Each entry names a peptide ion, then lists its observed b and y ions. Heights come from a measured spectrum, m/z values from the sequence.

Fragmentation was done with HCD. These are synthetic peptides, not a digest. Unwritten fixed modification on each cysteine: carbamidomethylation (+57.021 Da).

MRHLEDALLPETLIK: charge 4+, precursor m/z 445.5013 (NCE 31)
147.1128 : 0.16 <y1>
187.1441 : 0.04 <y3++>
237.6679 : 0.01 <y4++>
260.1969 : 0.12 <y2>
269.6496 : 0.02 <b4++>
288.1489 : 0.01 <b2>
334.1709 : 0.06 <b5++>
350.7156 : 0.41 <y6++>
373.2809 : 0.05 <y3>
391.6843 : 0.73 <b6++>
425.2078 : 0.03 <b3>
427.2029 : 1.00 <b7++>
474.3286 : 0.18 <y4>
483.7449 : 0.23 <b8++>
538.2919 : 0.03 <b4>
540.2869 : 0.06 <b9++>
603.3712 : 0.12 <y5>
667.3344 : 0.02 <b5>
700.4240 : 0.51 <y6>
782.3614 : 0.17 <b6>
813.5081 : 0.01 <y7>
853.3985 : 0.49 <b7>
966.4825 : 0.16 <b8>
1079.5667 : 0.01 <b9>

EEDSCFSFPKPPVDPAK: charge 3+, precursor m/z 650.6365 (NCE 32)
147.1128 : 0.18 <y1>
218.1499 : 0.09 <y2>
259.0925 : 0.09 <b2>
315.2027 : 0.95 <y3>
362.2054 : 0.17 <y7++>
426.2529 : 0.02 <y8++>
430.2296 : 0.06 <y4>
474.7793 : 0.15 <y9++>
548.3135 : 0.14 <y10++>
591.8295 : 0.21 <y11++>
626.3508 : 0.13 <y6>
665.3637 : 0.34 <y12++>
723.4036 : 1.00 <y7>
745.3790 : 0.21 <y13++>
788.8951 : 0.16 <y14++>
846.4085 : 0.26 <y15++>
851.4985 : 0.05 <y8>
948.5513 : 0.47 <y9>
1095.6198 : 0.05 <y10>
1182.6517 : 0.08 <y11>
1329.7201 : 0.01 <y12>

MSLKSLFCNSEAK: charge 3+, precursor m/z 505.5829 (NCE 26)
147.1128 : 0.38 <y1>
218.1499 : 0.20 <y2>
219.0798 : 0.11 <b2>
347.1925 : 0.12 <y3>
434.2245 : 0.11 <y4>
548.2675 : 0.39 <y5>
592.2924 : 0.18 <y10++>
648.8345 : 0.35 <y11++>
660.3749 : 0.16 <b6>
692.3505 : 1.00 <y12++>
708.2981 : 0.18 <y6>
807.4433 : 0.14 <b7>
1055.4827 : 0.26 <y9>